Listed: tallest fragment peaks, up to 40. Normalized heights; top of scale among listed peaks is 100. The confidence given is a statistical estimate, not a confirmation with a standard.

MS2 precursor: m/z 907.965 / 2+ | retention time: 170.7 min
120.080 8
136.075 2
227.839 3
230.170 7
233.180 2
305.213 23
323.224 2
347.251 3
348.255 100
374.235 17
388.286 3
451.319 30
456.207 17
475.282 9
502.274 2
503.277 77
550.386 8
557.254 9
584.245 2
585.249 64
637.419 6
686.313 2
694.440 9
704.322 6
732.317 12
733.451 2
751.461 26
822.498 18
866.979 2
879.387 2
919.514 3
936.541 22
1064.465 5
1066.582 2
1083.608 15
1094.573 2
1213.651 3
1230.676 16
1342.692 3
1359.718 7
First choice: [+304.2071]-C[+47.9847]EFFNAGGSVK[+304.2071] (fairly confident, 90%)
Modified residues: a TMTpro tag on the N-terminus, trioxidation on C1 and a TMTpro tag on K11
Molecular formula: C67[13C]14H125N15[15N]4O25S
Explained intensity: 57%
Bond coverage: 10 of 10
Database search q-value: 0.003
Neutral mass: 1813.915 Da
Peak annotations: immonium F = 120.080, tag ion = 305.213, y1+ = 451.319, b1+ = 456.207, y2+ = 550.386, a2+ = 557.254, b2+ = 585.249, y3+ = 637.419, y4+ = 694.440, a3+ = 704.322, b3+ = 732.317, y5-H2O+ = 733.451, y5+ = 751.461, y6+ = 822.498, b4+ = 879.387, y7-NH3+ = 919.514, y7+ = 936.541, b6+ = 1064.465, y8-NH3+ = 1066.582, y8+ = 1083.608, y9-NH3+ = 1213.651, y9+ = 1230.676, y10-NH3+ = 1342.692, y10+ = 1359.718

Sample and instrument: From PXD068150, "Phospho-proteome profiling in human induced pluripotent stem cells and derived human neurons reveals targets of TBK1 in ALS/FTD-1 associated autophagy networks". Origin (species): Homo sapiens. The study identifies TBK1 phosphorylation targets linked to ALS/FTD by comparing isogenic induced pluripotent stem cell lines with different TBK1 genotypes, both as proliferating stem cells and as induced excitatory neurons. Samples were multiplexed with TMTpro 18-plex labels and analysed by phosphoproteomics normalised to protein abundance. The sample: method: TMTpro 18-plex, Orbitrap HCD MS2. Proteins were cut into peptides with trypsin. Fragmentation was done with HCD.